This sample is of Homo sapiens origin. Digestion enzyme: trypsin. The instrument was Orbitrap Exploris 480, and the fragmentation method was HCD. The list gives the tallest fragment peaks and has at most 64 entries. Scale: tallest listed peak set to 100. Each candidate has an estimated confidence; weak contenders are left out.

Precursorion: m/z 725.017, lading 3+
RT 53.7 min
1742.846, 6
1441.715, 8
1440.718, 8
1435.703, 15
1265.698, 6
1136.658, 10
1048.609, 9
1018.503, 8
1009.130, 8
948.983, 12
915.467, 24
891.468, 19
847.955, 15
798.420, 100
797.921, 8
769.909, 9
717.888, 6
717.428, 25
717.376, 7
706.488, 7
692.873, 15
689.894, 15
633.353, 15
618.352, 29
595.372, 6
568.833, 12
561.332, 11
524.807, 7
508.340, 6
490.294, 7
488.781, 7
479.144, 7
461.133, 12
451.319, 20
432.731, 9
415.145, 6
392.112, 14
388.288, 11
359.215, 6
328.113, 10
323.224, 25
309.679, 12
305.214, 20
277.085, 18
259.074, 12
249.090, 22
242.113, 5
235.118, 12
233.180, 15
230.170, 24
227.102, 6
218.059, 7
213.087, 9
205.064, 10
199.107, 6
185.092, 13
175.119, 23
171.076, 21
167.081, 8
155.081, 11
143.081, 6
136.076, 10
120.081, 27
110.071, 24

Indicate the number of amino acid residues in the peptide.
Residues: 16.

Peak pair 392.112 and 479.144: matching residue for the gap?
The observed gap, 87.032, agrees with the residue mass of serine (S), 87.032.

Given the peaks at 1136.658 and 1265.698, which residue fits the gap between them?
The peaks are 129.040 apart, matching glutamate (E) with residue mass 129.043.

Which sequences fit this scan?
M[Oxidation]EDSVGC[Carbamidomethyl]LETAEEVK[TMTpro]R (confidence 99%)

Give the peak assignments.
y1 = 175.119, b2-CH4SO = 213.087, a2 = 249.090, b2-H2O = 259.074, b2 = 277.085, tag ion = 305.214, b3-CH4SO = 328.113, b3 = 392.112, b4-CH4SO = 415.145, b4-H2O = 461.133, b4 = 479.144, y7 2+ = 568.833, y8 2+ = 633.353, y9 2+ = 689.894, y3 = 706.488, y10 2+ = 769.909, y11 2+ = 798.420, y12 2+ = 847.955, y13 2+ = 891.468, y14 2+ = 948.983, y7 = 1136.658, y8 = 1265.698

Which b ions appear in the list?
b2, b3 and b4.

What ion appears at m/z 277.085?
m/z 277.085 represents b2, namely the first 2 residues (ME), charge 1+.

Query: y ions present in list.
y1, y3, y7, y8, y9, y10, y11, y12, y13 and y14.